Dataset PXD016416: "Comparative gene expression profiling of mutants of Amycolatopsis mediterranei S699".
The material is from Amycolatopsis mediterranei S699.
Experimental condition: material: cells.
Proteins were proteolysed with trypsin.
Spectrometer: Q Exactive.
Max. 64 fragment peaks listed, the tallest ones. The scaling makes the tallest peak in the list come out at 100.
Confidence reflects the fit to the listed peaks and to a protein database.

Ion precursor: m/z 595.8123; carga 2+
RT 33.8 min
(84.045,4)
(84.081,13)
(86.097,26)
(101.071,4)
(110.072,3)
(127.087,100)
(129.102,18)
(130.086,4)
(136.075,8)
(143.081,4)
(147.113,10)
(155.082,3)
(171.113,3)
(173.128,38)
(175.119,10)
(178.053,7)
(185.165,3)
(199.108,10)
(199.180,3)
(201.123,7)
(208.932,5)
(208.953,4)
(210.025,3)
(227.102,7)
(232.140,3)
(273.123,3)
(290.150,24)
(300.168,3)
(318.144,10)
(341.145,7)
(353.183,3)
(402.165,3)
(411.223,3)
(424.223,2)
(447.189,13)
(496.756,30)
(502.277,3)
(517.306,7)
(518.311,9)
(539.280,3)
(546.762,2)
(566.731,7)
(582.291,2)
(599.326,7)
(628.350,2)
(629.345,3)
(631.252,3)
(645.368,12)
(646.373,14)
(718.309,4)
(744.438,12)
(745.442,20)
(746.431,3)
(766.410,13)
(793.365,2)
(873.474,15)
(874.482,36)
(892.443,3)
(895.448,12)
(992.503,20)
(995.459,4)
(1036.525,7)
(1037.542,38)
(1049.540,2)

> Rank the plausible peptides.
[Carbamidomethyl]-PYEVQGVVSR 90%

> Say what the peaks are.
84.045 imm. E-H2O, 101.071 imm. Q, 127.087 a1, 136.075 imm. Y, 155.082 b1, 175.119 y1, 290.150 a2, 318.144 b2, 447.189 b3, 517.306 y5, 628.350 y6-NH3, 645.368 y6, 744.438 y7, 873.474 y8, 1036.525 y9

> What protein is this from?
Zn-dependent alcohol dehydrogenase class III (RAM_43205, A0A9R0P689), residues 2 to 11.

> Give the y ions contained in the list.
y1, y5, y6, y7, y8 and y9.

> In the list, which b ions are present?
b1, b2 and b3.

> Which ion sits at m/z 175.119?
The peak at m/z 175.119 is y1: the last residue (R), charge 1+.